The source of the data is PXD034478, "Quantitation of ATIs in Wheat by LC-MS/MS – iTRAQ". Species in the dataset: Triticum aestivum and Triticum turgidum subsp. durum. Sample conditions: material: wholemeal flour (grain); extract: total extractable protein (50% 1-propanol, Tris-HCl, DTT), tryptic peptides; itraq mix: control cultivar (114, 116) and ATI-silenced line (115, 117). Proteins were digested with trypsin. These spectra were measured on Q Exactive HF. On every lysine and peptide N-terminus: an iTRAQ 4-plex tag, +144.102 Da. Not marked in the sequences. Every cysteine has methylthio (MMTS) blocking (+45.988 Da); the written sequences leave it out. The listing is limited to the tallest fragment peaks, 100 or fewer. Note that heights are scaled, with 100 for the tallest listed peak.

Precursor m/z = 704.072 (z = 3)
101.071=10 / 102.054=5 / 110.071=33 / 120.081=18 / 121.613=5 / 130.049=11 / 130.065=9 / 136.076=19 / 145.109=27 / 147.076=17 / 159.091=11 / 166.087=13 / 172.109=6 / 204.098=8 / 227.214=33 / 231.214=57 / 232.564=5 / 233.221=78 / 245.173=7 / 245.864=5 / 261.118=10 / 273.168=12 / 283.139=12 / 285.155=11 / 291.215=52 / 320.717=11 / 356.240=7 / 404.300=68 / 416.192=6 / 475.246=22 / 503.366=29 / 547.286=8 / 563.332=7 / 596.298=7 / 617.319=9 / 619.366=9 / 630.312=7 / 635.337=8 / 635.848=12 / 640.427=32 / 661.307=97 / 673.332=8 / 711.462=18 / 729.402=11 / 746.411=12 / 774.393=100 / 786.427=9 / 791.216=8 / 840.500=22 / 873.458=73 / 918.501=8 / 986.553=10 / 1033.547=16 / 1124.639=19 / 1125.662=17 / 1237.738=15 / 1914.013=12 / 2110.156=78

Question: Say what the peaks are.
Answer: y1 291.215; y2 404.300; y3 503.366; y4 640.427; y4^2 320.717; y5 711.462; y5^2 356.240; y6 840.500; y9 1124.639; y10 1237.738; y10^2 619.366; b1 273.168; b3 475.246; b5 661.307; b6 774.393; b7 873.458; b8 986.553; a1 245.173; internal-LGN 285.155; imm. Q 101.071; imm. E 102.054; imm. H 110.071; tag ion 145.109

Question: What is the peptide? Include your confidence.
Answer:
- QAMADLVLGNLEAHVLK [99%]

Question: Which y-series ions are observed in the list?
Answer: y1, y2, y3, y4, y5, y6, y9 and y10.

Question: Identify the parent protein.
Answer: Uncharacterized protein (TRITD_3Av1G064060, A0A9R0RJ42, Triticum turgidum), residues 447 to 463; it is shared, with other genes numbering 5.

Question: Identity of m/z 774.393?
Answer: That peak, m/z 774.393, is b6: the first 6 residues (QAMADL), charge 1+.